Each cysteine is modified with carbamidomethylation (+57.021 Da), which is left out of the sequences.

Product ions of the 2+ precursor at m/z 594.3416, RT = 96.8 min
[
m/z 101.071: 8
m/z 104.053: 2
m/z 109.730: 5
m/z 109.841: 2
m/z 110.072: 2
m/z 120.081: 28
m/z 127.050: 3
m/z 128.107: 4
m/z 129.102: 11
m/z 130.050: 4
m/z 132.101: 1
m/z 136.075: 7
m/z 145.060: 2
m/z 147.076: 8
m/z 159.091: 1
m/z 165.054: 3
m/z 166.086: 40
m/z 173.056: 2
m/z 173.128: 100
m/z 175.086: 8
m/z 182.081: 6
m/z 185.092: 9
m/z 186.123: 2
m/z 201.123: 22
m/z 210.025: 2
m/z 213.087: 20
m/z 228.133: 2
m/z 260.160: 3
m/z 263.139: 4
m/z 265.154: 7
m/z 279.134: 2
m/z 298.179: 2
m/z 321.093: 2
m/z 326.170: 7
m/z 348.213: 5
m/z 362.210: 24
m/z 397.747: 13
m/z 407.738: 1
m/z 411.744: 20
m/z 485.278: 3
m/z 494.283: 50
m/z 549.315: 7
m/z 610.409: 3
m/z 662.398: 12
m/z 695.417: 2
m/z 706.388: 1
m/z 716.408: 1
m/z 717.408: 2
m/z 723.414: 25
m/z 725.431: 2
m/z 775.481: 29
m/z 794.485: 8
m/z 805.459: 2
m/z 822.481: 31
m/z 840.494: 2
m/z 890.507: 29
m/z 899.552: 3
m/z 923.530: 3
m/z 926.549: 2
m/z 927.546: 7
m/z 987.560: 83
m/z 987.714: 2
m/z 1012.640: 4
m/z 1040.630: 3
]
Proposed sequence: TVPDLLRGAVF (confidence 99%)
PTMs: none
Molecular formula: C55H90N14O15
Monoisotopic mass: 1186.6710 Da
Mass error: -2.0 ppm
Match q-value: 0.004
Protein match: Serine--tRNA ligase, mitochondrial (SARS2, Q9NP81)
Organism: Homo sapiens
Measured neutral mass: 1186.669 Da
Cleavage: one end was not made by the enzyme
Order not fixed by the main ion series: T1-V2, R7-A9
Fragment annotation: [(166.09, "y1"), (265.15, "y2"), (549.32, "y5"), (662.40, "y6"), (775.48, "y7"), (890.51, "y8"), (987.56, "y9"), (494.28, "y9²⁺"), (201.12, "b2"), (298.18, "b3"), (923.53, "b9"), (485.28, "y9-H2O²⁺"), (173.13, "a2"), (185.09, "int PD-CO"), (213.09, "int PD"), (228.13, "int GAV"), (326.17, "int PDL"), (120.08, "F immonium")]

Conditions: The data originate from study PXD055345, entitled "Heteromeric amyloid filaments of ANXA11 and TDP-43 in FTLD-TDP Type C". organism=Homo sapiens. Experimental condition: material: prefrontal cortex, sarkosyl-insoluble filament extract; clinical group: FTLD-TDP type C; extract: sarkosyl-insoluble, chymotrypsin digest; fraction: 2. Proteolytic enzyme: chymotrypsin. Tandem mass spectra were obtained on Q Exactive Plus by means of HCD fragmentation.